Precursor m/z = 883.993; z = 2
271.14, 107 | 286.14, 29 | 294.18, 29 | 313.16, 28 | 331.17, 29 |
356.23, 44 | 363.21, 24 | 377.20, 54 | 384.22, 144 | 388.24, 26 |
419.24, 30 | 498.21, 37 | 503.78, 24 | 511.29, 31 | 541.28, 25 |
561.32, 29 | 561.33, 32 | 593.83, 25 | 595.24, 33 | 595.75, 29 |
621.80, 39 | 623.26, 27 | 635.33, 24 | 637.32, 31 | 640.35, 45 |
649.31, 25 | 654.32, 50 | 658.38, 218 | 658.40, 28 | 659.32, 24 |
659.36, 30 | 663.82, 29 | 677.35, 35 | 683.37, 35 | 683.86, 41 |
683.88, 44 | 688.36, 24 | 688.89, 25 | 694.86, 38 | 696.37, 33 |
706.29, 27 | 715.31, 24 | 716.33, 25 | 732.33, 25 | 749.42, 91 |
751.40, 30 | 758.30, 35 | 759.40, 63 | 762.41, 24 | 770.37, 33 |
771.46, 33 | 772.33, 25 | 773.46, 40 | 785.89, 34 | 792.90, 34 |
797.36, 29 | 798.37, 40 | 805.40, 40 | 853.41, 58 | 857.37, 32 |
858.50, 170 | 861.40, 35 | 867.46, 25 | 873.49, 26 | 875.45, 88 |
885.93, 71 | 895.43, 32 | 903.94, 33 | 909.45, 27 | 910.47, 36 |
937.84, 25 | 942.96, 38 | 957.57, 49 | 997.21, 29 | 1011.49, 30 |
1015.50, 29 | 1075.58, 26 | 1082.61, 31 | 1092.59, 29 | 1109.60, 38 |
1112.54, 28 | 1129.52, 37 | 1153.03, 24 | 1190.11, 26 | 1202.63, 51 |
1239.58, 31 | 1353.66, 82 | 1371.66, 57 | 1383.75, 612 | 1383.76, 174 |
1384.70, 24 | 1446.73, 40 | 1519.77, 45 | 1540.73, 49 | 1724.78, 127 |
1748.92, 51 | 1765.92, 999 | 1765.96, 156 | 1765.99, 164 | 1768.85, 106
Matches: {"GVNLPNTNVSLPALTEK": "99%"}
PTMs: none
Elemental formula: C77H131N21O26
Share of listed intensity explained: 28%
Backbone bonds with an ion: 9 of 16
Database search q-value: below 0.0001
Neutral mass: 1765.971 Da
Interpreted peaks: b3+ (271.14), a4+ (356.23), y3+ (377.20), b4+ (384.22), y5+ (561.33), y12-NH3++ (635.33), y6+ (658.38), y13-H2O++ (683.37), y13-NH3++ (683.86), y13-H2O++ isotope (683.88), b7+ (696.37), y7+ (771.46), y8+ (858.50), y9+ (957.57), b11-NH3+ (1092.59), b11+ (1109.60), y13+ (1383.75)

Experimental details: The origin of the sample is Chryseobacterium nematophagum. Recorded for this sample: material: culture supernatant (secreted proteins); time: overnight culture; extract: TCA precipitation. Digestion of the proteins employed trypsin. Instrument used: timsTOF HT.